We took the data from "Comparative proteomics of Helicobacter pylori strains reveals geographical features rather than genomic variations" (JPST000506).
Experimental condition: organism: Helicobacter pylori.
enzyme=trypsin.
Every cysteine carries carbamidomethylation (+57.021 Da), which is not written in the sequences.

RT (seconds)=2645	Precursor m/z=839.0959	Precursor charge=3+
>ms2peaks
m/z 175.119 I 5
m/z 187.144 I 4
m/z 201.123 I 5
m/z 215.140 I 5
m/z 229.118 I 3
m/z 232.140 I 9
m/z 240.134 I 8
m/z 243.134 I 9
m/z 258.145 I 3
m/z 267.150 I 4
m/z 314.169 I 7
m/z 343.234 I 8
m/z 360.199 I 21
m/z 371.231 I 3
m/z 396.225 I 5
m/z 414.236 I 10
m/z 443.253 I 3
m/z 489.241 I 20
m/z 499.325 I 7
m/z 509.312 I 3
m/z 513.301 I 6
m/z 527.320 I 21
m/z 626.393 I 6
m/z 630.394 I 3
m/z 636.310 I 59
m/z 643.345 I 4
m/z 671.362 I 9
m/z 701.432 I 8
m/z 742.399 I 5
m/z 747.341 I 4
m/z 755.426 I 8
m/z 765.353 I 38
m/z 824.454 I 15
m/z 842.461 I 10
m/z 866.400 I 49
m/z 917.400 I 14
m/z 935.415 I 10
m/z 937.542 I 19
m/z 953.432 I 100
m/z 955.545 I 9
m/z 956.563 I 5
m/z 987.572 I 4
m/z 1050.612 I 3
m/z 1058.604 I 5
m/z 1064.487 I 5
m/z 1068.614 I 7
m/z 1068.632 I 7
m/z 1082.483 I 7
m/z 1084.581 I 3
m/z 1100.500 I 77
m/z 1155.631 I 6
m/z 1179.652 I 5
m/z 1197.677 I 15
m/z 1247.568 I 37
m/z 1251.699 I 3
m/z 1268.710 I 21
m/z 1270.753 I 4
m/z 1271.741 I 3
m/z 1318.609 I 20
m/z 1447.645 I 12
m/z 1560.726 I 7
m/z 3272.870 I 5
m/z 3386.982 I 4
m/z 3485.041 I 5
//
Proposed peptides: {"ISGIGVVESILEAFFSTEFEQGR": 0.99}
Modified residues: none
Calculated mass: 2514.2642 Da
Error: +0.7 ppm
Bonds covered: 20 of 22
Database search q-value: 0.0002
Fragment assignments: 175.12 y1, 201.12 b2, 215.14 internal LE-CO, 229.12 internal VE, 232.14 y2, 240.13 b3-H2O, 243.13 internal LE, 258.15 b3, 314.17 internal LEA, 343.23 a4, 360.20 y3, 371.23 b4, 443.25 internal ESIL, 489.24 y4, 499.33 a6, 509.31 b6-H2O, 527.32 b6, 626.39 b7, 636.31 y5, 747.34 y6-H2O, 755.43 b8, 765.35 y6, 824.45 b9-H2O, 842.46 b9, 866.40 y7, 935.42 y8-H2O, 937.54 b10-H2O, 953.43 y8, 955.55 b10, 1050.61 b11-H2O, 1068.63 b11, 1082.48 y9-H2O, 1100.50 y9, 1179.65 b12-H2O, 1197.68 b12, 1247.57 y10, 1268.71 b13, 1318.61 y11, 1447.65 y12, 1560.73 y13